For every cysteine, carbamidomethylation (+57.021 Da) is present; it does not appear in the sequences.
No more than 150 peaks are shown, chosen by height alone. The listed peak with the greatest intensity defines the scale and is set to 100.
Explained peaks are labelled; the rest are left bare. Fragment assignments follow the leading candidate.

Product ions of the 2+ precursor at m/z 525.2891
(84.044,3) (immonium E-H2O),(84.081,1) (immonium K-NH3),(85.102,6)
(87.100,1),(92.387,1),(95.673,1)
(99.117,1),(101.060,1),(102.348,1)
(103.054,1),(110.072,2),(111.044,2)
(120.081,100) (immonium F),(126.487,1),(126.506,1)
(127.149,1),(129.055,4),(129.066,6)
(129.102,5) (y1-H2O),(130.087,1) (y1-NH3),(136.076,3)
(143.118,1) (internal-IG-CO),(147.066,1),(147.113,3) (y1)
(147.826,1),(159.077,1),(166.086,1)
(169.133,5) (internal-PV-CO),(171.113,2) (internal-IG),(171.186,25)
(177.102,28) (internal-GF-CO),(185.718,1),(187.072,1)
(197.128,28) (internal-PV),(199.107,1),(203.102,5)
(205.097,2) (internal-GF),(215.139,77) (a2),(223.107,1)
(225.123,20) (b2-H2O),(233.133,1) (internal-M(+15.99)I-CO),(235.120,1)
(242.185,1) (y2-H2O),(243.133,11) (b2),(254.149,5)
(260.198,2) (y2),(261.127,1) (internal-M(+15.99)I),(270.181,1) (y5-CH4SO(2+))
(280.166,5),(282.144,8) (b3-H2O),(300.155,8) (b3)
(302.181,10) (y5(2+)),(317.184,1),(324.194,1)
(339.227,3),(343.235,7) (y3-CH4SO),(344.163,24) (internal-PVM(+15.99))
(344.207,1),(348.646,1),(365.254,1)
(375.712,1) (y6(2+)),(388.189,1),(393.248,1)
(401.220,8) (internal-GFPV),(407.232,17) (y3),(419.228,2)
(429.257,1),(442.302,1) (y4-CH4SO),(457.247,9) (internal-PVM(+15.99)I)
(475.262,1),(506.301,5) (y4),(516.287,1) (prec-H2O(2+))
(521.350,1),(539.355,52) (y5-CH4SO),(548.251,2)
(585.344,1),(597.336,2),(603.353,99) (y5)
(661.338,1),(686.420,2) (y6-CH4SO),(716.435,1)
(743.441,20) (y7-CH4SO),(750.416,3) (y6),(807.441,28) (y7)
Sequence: EIGFPVM(+15.99)IK (99%)
Mods: oxidation on M7 | Intensity explained: 86% | Backbone bonds with an ion: 7 of 8 | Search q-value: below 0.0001 | Observed mass: 1048.564 Da | Order not fixed by the main ion series: E1-I2

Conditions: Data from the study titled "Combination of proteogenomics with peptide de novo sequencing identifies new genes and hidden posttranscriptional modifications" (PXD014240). The sample derives from Sordaria macrospora. Recorded for this sample: strain: R19027 (wild type); genotype: wild type; genome: PRJNA391581; material: mycelium; time: 7 days; medium: BMM liquid medium; method: trypsin digestion, pH 8. The peptides result from digestion with trypsin.